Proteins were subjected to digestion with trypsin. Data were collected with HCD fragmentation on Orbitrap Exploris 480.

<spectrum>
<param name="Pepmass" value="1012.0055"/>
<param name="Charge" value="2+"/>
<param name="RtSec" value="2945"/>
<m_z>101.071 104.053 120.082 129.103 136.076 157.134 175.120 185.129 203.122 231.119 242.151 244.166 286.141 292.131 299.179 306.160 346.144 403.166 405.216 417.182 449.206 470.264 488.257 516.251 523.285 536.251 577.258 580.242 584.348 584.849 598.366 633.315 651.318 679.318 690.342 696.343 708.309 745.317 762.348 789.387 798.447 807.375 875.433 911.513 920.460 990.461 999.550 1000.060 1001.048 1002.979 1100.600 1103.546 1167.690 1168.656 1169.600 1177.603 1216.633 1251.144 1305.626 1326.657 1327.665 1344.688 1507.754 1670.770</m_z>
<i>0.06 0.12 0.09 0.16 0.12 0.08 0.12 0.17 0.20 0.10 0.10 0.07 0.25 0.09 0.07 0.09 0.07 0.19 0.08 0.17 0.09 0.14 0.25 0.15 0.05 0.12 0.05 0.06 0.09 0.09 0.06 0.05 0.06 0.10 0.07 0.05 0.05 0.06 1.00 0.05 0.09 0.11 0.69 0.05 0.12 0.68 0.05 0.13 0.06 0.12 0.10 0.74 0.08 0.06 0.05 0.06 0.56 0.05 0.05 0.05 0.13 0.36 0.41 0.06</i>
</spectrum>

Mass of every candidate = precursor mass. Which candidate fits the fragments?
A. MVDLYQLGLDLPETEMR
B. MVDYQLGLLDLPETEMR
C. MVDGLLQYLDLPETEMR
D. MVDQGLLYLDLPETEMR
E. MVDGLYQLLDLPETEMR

(E)
A count of matched b and y ions gives 10 for A, 12 for B, 13 for C, 11 for D and 17 for E.

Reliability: 0.99
Fragment ions:
  101.071 imm Q
  104.053 imm M
  136.076 imm Y
  175.120 y1
  203.122 a2
  231.119 b2
  242.151 internal QL
  286.141 internal DGL
  292.131 internal YQ
  306.160 y2
  346.144 b3
  403.166 b4
  405.216 internal LYQ
  449.206 internal DGLY
  470.264 internal QLLD
  488.257 a5
  516.251 b5
  536.251 y4
  651.318 a6
  679.318 b6
  745.317 y6-17
  762.348 y6
  807.375 b7
  875.433 y7
  920.460 b8
  990.461 y8
  1103.546 y9
  1216.633 y10
  1327.665 y11-17
  1344.688 y11
  1507.754 y12